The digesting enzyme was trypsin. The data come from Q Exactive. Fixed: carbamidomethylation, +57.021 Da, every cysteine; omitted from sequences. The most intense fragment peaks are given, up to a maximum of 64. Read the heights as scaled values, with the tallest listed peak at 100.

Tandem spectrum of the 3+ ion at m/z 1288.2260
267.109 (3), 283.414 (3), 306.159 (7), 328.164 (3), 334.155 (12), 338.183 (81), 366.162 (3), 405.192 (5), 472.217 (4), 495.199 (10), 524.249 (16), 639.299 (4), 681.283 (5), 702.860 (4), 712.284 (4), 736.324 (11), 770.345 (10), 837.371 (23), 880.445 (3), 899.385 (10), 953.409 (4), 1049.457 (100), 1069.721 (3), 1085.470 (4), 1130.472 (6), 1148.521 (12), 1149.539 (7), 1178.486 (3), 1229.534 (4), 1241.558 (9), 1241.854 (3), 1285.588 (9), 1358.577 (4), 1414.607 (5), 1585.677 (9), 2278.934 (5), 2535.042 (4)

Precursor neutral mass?
The value is 3861.656 Da, the product of (m/z − 1.00728) and 3.

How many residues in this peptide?
32 amino acid residues.

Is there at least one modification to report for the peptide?
None.

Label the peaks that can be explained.
* 267.109 = int(EH)
* 306.159 = a2
* 334.155 = b2
* 338.183 = y2
* 366.162 = int(PHM)
* 405.192 = b3
* 472.217 = int(EWGV)
* 495.199 = int(PHME)
* 524.249 = y4
* 639.299 = b5
* 681.283 = int(PHMEW)
* 736.324 = y6
* 770.345 = b6
* 837.371 = y7
* 899.385 = b7
* 1049.457 = y9
* 1085.470 = b8
* 1130.472 = y19-H2O++
* 1148.521 = y10
* 1241.558 = b10
* 1285.588 = y11
* 1414.607 = y12
* 1585.677 = b13

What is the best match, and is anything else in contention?
FWAPHMEWGVENTPSMEQYQEHVPDTPDADYR (99%)

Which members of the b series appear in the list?
b2, b3, b5, b6, b7, b8, b10 and b13.